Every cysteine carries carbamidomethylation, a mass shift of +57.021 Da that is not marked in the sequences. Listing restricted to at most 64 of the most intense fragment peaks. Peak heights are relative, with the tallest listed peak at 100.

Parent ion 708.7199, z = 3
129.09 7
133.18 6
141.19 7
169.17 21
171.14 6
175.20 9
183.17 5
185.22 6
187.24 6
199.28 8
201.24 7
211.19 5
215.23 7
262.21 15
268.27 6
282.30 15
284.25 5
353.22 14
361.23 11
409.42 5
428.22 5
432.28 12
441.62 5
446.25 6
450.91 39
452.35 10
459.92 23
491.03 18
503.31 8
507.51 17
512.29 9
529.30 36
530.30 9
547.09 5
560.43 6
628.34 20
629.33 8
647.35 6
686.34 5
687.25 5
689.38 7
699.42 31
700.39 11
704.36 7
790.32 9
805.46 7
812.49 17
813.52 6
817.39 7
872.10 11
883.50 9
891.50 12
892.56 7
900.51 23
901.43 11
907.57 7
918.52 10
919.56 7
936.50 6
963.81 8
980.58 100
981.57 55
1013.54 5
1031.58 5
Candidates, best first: {"NM(ox)VAAGSGITLLPALAVPQER": "confident"}
Calculated monoisotopic mass: 2123.1409 Da
Error: -1.4 ppm
Share of listed intensity explained: 68%
Measured neutral mass: 2123.138 Da
Order not shown by the fragments: N1-M2, P18-E20
What each peak is: y1 at 175.20, b2 at 262.21, b3 at 361.23, y3 or b4 at 432.28, b10-H2O++ at 450.91, b10++ at 459.92, y9++ at 491.03, b5 at 503.31, b11-H2O++ at 507.51, y4-NH3 at 512.29, y4 at 529.30, y4 iso1 at 530.30, b6 at 560.43, y5 at 628.34, b7 at 647.35, b8-H2O at 686.34, y6 at 699.42, y6 iso1 at 700.39, b8 at 704.36, y7 at 812.49, y7 iso1 at 813.52, b9 at 817.39, y8 at 883.50, b10-H2O at 900.51, b10-H2O iso1 at 901.43, b10 at 918.52, b10 iso1 at 919.56, y9 at 980.58, y9 iso1 at 981.57, b11-H2O at 1013.54, b11 at 1031.58

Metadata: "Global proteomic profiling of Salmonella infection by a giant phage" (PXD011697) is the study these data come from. The specimen is from Salmonella phage SPN3US. Sample details: material: cells; medium: M9CA medium with glucose. Proteins were digested with trypsin. MS/MS acquired on Orbitrap Fusion Lumos. Fragment tolerance: 0.5 m/z.